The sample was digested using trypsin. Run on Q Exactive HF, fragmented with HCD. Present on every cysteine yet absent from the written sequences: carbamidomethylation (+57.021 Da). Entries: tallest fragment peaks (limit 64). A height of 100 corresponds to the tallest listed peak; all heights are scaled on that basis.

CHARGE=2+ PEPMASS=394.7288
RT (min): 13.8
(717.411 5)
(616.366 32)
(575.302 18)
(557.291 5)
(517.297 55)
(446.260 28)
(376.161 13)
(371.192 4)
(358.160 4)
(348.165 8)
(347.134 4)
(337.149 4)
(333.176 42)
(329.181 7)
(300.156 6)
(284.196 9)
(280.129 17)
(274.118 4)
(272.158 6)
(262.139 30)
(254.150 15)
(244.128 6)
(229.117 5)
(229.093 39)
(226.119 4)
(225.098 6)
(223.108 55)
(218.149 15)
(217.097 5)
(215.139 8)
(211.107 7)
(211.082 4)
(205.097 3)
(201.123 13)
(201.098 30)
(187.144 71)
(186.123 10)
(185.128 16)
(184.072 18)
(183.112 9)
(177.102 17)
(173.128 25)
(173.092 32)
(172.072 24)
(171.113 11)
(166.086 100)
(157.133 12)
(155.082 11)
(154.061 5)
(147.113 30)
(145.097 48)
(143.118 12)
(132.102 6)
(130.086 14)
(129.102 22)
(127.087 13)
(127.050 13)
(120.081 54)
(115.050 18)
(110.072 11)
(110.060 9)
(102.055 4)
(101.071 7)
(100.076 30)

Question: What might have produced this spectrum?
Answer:
* ATVAIADK	0.99

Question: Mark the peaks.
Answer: [(129.102, "y1-H2O"), (130.086, "y1-NH3"), (145.097, "a2"), (147.113, "y1"), (155.082, "b2-H2O"), (173.092, "b2"), (244.128, "y2-H2O"), (254.150, "b3-H2O"), (262.139, "y2"), (272.158, "b3"), (284.196, "int VAI"), (300.156, "int IAD"), (333.176, "y3"), (371.192, "int AIAD"), (446.260, "y4"), (517.297, "y5"), (616.366, "y6"), (717.411, "y7")]